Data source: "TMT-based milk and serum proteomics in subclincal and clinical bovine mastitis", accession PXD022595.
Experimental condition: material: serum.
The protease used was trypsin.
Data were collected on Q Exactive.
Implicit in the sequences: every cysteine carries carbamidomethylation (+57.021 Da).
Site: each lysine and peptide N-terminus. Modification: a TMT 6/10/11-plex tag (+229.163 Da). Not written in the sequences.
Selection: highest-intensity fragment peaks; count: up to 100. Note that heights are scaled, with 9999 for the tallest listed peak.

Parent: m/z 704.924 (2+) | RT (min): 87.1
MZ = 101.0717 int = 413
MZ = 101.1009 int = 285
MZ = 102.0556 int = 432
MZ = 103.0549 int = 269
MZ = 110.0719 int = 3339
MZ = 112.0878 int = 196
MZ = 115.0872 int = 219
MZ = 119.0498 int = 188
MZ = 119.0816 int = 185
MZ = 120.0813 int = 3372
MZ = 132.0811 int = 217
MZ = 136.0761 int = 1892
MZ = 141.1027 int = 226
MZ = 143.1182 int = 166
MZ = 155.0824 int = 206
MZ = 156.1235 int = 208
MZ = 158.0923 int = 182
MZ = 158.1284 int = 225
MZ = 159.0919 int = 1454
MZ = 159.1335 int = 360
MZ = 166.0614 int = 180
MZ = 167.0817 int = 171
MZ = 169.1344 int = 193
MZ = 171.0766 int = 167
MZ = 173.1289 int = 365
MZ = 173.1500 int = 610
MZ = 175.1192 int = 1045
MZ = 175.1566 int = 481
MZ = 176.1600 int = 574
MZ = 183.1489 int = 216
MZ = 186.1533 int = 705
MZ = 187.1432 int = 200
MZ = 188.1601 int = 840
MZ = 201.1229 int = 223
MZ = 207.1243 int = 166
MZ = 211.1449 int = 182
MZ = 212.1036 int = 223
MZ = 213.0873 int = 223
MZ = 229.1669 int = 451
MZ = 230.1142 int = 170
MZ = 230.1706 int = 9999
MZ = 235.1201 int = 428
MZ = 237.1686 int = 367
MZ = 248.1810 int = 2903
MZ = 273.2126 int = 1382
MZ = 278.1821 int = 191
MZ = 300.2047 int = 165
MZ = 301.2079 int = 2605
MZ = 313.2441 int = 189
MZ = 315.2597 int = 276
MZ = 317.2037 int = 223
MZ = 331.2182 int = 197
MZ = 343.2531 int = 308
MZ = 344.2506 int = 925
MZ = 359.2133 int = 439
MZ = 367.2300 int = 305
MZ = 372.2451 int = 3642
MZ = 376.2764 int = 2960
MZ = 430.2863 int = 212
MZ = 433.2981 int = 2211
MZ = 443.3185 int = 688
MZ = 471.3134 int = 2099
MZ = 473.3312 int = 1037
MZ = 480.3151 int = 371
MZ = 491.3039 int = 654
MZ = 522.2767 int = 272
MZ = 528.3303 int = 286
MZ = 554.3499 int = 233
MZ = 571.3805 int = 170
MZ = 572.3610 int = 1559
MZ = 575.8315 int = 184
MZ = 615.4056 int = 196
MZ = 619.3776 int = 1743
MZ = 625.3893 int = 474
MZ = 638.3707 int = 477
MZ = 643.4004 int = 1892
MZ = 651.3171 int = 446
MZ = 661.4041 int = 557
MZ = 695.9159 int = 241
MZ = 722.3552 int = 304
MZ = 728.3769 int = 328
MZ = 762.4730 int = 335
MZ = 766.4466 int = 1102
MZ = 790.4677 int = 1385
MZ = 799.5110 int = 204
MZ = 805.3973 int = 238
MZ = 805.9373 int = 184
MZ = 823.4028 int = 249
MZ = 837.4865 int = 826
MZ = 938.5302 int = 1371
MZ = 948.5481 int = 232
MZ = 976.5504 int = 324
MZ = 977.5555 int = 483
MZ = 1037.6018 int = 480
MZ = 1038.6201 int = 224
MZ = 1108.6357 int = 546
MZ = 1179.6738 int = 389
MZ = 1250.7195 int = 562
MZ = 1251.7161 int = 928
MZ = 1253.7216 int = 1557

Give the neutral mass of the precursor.
1407.833 Da [(m/z − 1.00728) × 2].

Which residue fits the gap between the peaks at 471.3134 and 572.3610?
The spacing of 101.0476 matches threonine (T), whose residue mass is 101.0477.

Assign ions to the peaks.
376.2764 y1; 433.2981 y2; 619.3776 y3; 766.4466 y4; 837.4865 y5; 938.5302 y6; 1037.6018 y7; 1108.6357 y8; 301.2079 b1; 372.2451 b2; 471.3134 b3; 572.3610 b4; 643.4004 b5; 790.4677 b6; 976.5504 b7; 554.3499 b4-H2O; 625.3893 b5-H2O; 273.2126 a1; 344.2506 a2; 443.3185 a3; 615.4056 a5; 762.4730 a6; 948.5481 a7; 695.9159 prec-H2O^2; 173.1289 internal VT-CO; 201.1229 internal VT; 120.0813 immonium F; 159.0919 immonium W; 230.1706 whole tag

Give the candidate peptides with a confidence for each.
AAVTAFWGK, near certain, 99%

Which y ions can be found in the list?
y1, y2, y3, y4, y5, y6, y7 and y8.

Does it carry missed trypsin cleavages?
No site was missed.

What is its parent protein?
Hemoglobin subunit beta (HBB, P02070), residues 8 to 16.